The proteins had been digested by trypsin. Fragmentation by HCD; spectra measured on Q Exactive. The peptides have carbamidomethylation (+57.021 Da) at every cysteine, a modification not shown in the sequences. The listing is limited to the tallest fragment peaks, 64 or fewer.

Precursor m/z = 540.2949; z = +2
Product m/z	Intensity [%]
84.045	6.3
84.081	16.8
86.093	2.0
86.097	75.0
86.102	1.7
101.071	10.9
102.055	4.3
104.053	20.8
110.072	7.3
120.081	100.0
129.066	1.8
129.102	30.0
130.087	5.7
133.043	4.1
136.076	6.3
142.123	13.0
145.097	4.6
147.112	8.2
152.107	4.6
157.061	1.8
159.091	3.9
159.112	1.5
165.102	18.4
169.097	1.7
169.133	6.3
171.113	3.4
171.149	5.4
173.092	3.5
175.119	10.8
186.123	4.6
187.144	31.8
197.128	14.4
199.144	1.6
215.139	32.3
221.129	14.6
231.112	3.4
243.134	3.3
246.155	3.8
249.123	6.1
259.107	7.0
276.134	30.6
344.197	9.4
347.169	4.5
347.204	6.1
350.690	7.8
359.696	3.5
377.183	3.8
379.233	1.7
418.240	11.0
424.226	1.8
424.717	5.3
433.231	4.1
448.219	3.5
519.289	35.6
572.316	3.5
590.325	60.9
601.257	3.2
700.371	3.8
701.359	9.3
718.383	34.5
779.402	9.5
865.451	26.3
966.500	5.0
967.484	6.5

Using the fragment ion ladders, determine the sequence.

Given a precursor m/z of 540.2949 and a charge of 2+, the neutral mass equals 1078.575 Da.

y series, read from the C-terminus, starting from water plus a proton (19.018):
y1 175.119: +156.101 = R
y2 246.155: +71.036 = A
y3 347.204: +101.049 = T
y4 418.240: +71.036 = A
y5 519.289: +101.049 = T
y6 590.325: +71.036 = A
y7 718.383: +128.058 = Q
y8 865.451: +147.068 = F
y9 966.500: +101.049 = T
The last y ion falls 113.08 short of MH+, which corresponds to L/I

Calculated mass 1078.577 Da; matched peptide LTFQATATAR. Telling L from I takes more than these masses.

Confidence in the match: secure, 99%
Peak assignments: imm(Q-NH3) (84.045), imm(L/I) (86.097), imm(Q) (101.071), imm(F) (120.081), internal AT-CO (145.097), internal AT (173.092), y1 (175.119), a2 (187.144), b2-H2O (197.128), b2 (215.139), internal TF-CO (221.129), internal TF-H2O (231.112), y2 (246.155), internal TF (249.123), internal FQ (276.134), b3-H2O (344.197), internal FQA (347.169), y3 (347.204), y7-H2O++ (350.690), y7++ (359.696), internal TFQ (377.183), y4 (418.240), y8-H2O++ (424.226), y8-NH3++ (424.717), y8++ (433.231), internal TFQA (448.219), y5 (519.289), y6-H2O (572.316), y6 (590.325), y7-H2O (700.371), y7-NH3 (701.359), y7 (718.383), y8 (865.451), y9 (966.500)